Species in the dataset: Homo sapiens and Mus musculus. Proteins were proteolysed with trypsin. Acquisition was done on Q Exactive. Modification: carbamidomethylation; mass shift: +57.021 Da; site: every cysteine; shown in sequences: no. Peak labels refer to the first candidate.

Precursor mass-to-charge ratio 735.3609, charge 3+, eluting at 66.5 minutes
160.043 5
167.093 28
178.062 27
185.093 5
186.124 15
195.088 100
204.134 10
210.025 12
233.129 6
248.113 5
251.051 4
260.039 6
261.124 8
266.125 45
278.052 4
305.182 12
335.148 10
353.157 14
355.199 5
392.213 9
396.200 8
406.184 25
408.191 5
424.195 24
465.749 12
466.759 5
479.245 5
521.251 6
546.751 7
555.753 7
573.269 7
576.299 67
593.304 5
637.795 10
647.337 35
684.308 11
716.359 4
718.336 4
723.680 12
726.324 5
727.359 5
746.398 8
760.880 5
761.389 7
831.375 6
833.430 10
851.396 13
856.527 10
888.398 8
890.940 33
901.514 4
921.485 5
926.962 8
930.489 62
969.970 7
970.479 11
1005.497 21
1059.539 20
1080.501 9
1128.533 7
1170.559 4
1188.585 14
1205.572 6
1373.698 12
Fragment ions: 204.134 y2+ +GK | 305.182 y3+ +T | 392.213 y4+ +S | 479.245 y5+ +S | 576.299 y6+ +P | 647.337 y7+ +A | 746.398 y8+ +V | 833.430 y9+ +S | 930.489 y10+ +P | 465.749 y10++ | 1059.539 y11+ +E | 1188.585 y12+ +E | 1373.698 y14+ +GK | 760.880 y15++ +F | 890.940 y17++ +PY | 969.970 y19++ +SA | 1005.497 y20++ +A | 195.088 b2+ +GH | 266.125 b3+ +A | 353.157 b4+ +S | 424.195 b5+ +A | 521.251 b6+ +P | 261.124 b6++ | 684.308 b7+ +Y | 831.375 b8+ +F | 888.398 b9+ +G | 573.269 b11++ +KE | 637.795 b12++ +E | 186.124 y2-H2O+ | 1170.559 y12-H2O+ | 248.113 b3-H2O+ | 335.148 b4-H2O+ | 406.184 b5-H2O+ | 167.093 a2+ | 396.200 a5+ | 185.093 int. PS | 355.199 int. PSVA | 408.191 int. PYF | 593.304 int. PYFGK | 761.389 y15++ iso1 | 970.479 y19++ iso1
Top hit: GHASAPYFGKEEPSVAPSSTGK
Match probability: 0.99
Formula: C97H146N26O33 | Monoisotopic mass: 2203.0546 Da | Error: +2.9 ppm | Bond coverage: 19 of 21 | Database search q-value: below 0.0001 | Residues whose order the peaks leave open: G1-H2, G21-K22